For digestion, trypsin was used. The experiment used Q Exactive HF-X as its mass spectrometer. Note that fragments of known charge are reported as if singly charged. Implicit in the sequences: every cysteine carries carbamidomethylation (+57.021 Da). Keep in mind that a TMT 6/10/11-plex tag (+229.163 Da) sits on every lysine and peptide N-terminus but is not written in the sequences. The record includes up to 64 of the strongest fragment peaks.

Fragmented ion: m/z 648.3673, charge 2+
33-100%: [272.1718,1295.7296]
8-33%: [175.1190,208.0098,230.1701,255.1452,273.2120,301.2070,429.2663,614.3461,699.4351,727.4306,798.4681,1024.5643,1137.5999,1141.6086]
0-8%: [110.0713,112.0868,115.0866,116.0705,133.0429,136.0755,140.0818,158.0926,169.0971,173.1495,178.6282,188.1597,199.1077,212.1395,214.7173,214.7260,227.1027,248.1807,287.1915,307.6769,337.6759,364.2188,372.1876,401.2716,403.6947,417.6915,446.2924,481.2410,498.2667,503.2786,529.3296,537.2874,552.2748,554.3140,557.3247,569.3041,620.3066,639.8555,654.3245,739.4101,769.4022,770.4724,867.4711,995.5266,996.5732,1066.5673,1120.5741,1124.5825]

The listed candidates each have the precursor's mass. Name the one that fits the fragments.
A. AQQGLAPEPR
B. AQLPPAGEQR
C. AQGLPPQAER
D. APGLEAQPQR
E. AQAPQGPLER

The peptide is AQQGLAPEPR (A). b and y ions matched: 14 for A, 6 for B, 6 for C, 4 for D and 6 for E.

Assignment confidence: 0.99
Fragment annotation:
m/z 112.0868: Imm-R-NH3
m/z 158.0926: y1-NH3+
m/z 169.0971: int. AP
m/z 175.1190: y1+
m/z 199.1077: int. PE-CO
m/z 227.1027: int. PE
m/z 230.1701: whole tag
m/z 255.1452: y2-NH3+
m/z 272.1718: y2+
m/z 273.2120: a1+
m/z 301.2070: b1+
m/z 401.2716: a2+
m/z 429.2663: b2+
m/z 481.2410: y4-NH3+
m/z 498.2667: y4+
m/z 529.3296: a3+
m/z 552.2748: y5-NH3+
m/z 557.3247: b3+
m/z 569.3041: y5+
m/z 614.3461: b4+
m/z 639.8555: precursor-NH3++
m/z 699.4351: a5+
m/z 727.4306: b5+
m/z 739.4101: y7+
m/z 770.4724: a6+
m/z 798.4681: b6+
m/z 867.4711: y8+
m/z 995.5266: y9+
m/z 996.5732: a8+
m/z 1024.5643: b8+
m/z 1295.7296: precursor+